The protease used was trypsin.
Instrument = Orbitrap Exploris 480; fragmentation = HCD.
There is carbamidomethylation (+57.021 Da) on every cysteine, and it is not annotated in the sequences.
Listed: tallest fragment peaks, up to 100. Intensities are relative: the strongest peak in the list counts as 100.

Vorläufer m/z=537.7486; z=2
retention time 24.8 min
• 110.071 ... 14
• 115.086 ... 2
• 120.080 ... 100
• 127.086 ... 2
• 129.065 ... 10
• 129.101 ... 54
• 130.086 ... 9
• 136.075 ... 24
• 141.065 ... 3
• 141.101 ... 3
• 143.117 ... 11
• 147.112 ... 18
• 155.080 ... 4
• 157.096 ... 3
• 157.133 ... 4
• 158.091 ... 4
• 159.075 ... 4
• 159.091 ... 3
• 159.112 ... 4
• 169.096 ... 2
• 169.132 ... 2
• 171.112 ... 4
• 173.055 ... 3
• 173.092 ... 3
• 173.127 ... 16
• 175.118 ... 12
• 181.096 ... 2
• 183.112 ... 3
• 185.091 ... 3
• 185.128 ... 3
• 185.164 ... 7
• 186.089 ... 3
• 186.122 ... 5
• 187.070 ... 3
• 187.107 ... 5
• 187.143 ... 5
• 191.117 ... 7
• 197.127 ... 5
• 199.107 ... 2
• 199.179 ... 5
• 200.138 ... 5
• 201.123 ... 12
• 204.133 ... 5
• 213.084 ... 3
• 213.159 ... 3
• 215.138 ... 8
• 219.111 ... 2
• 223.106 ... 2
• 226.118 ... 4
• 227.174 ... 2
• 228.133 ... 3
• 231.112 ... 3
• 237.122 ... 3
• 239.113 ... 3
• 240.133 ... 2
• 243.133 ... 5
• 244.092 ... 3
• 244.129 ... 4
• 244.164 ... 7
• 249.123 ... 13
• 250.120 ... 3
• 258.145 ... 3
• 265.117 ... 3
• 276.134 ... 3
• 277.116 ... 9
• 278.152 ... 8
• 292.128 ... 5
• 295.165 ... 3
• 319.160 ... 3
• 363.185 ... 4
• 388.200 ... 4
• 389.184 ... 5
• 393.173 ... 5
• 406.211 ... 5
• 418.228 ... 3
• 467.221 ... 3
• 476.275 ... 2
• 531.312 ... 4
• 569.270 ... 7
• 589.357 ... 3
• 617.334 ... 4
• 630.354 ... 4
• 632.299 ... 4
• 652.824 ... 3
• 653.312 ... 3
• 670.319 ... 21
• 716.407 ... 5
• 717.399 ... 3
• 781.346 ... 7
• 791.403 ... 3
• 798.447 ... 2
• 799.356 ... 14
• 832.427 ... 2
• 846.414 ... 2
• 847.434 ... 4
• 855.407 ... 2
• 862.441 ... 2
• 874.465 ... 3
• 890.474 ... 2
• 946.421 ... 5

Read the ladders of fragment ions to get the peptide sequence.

The neutral mass calculated from the precursor m/z 537.7486 and charge 2+ is 1073.483 Da.

The y series is read from the C-terminus and starts from water plus a proton (19.018):
y1 147.112: +128.094 = K
y2 278.152: +131.040 = M
y3 406.211: +128.059 = Q
y4 569.270: +163.059 = Y
y5 670.319: +101.049 = T
y6 799.356: +129.037 = E
y7 946.421: +147.065 = F
From the last y ion to the intact peptide (MH+): 128.07 = a gap that fits Q, or A + G (order open)

b series | from N-terminus | start H+ (1.007):
b 129.065: +128.058 = a gap that fits Q, or A + G (order open)
b 276.134: +147.069 = F

Together the steps give [128.058 Da]FETYQMK, with each open stretch written as its mass.

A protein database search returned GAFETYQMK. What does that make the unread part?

GA weighs 128.059, for the gap of 128.058.
Total: 1073.485 Da calculated, 1073.483 Da from the precursor.

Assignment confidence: 99%
Fragment ions: 120.080 Imm-F | 129.065 b2 | 129.101 y1-H2O | 130.086 y1-NH3 | 136.075 Imm-Y | 147.112 y1 | 276.134 b3 | 278.152 y2 | 388.200 y3-H2O | 389.184 y3-NH3 | 393.173 TYQ internal | 406.211 y3 | 569.270 y4 | 670.319 y5 | 781.346 y6-H2O | 799.356 y6 | 946.421 y7
Probably co-isolated: HTVEATEDSIIVDGK (3+), giving 204.133 y2 | 239.113 b2 | 319.160 y3 | 418.228 y4 | 467.221 b4 | 531.312 y5